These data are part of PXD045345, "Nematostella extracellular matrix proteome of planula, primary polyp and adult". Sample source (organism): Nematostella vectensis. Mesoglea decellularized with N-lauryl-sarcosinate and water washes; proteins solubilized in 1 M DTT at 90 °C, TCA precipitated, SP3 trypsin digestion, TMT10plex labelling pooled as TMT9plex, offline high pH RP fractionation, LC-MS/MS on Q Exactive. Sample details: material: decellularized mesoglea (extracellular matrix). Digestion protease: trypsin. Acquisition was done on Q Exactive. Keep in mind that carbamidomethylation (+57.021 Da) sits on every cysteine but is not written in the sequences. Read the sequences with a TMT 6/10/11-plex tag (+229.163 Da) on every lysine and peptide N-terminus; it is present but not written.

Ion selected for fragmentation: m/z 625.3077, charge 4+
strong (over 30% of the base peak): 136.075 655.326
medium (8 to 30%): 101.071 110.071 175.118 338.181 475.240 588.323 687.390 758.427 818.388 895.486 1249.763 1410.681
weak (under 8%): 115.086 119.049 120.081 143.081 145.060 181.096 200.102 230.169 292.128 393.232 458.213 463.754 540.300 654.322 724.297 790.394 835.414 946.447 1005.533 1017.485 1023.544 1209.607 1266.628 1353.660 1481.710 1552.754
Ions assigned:
ion	m/z
Q immonium	101.071
H immonium	110.071
int AA-CO	115.086
F immonium	120.081
Y immonium	136.075
int AA	143.081
int GS	145.060
y1	175.118
int QA	200.102
intact tag	230.169
int YQ	292.128
y2	338.181
b1	393.232
y3-NH3	458.213
y3	475.240
b2	540.300
y4	588.323
b3	655.326
y5	687.390
y6	758.427
a4	790.394
b4	818.388
y7	895.486
b5	946.447
b6	1017.485
y8	1023.544
y10	1209.607
y11	1266.628
y12	1353.660
y13	1410.681
y14	1481.710
y15	1552.754
Hits: {"YFDYQAAGSGGEQHAVIHYR": "99%"}
Molecular formula: C110[13C]4H161N30[15N]O33
Theoretical neutral mass: 2497.1978 Da
Explained intensity: 93%
Cleavages seen: 18 of 19
From protein: Arp2/3 complex 34 kDa subunit (NEMVEDRAFT_v1g241492, A7RY65)
Protein positions: 126-145
Taxon: Nematostella vectensis
Residues the ladder does not order: G11-E12